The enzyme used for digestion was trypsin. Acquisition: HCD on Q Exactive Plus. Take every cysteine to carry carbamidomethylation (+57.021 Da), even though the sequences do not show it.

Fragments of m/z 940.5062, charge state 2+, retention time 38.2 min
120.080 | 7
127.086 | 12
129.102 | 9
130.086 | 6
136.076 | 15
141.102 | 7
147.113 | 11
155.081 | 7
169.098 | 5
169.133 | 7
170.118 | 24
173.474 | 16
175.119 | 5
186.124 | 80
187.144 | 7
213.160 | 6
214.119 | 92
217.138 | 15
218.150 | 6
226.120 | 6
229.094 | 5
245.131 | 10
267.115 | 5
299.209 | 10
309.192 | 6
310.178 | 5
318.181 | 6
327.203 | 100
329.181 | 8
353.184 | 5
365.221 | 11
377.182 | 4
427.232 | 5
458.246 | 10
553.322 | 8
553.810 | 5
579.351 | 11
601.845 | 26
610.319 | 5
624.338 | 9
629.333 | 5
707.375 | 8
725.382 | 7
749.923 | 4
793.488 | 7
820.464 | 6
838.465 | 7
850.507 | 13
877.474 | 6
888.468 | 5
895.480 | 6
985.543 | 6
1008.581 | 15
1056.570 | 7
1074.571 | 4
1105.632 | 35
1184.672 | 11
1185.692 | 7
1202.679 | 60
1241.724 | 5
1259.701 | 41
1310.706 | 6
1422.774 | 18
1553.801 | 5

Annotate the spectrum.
{"147.113": "y_1+ +K", "218.150": "y_2+ +A", "365.221": "y_3+ +F", "579.351": "y_5+ +TL", "793.488": "y_6+ +K(hib)", "850.507": "y_7+ +G", "1008.581": "y_9+ +GT", "1105.632": "y_10+ +P", "553.322": "y_10++", "1202.679": "y_11+ +P", "601.845": "y_11++", "1259.701": "y_12+ +G", "1422.774": "y_13+ +Y", "1553.801": "y_14+ +M", "214.119": "b_2+ +NV", "327.203": "b_3+ +L", "458.246": "b_4+ +M", "129.102": "y_1-H2O+", "130.086": "y_1-NH3+", "1184.672": "y_11-H2O+", "309.192": "b_3-H2O+", "310.178": "b_3-NH3+", "186.124": "a_2+", "299.209": "a_3+", "127.086": "internal GP-CO", "155.081": "internal GP", "213.160": "internal VL", "217.138": "internal LM-CO", "245.131": "internal LM", "353.184": "internal PPGT", "624.338": "internal PPGTGK(hib)", "120.080": "immonium F", "136.076": "immonium Y"}

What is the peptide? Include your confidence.
NVLMYGPPGTGK(hib)TLFAK
Assignment confidence: 90%

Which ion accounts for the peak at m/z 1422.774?
The peak at m/z 1422.774 is the ion y_13+, which here means the last 13 residues (YGPPGTGKTLFAK), charge 1+.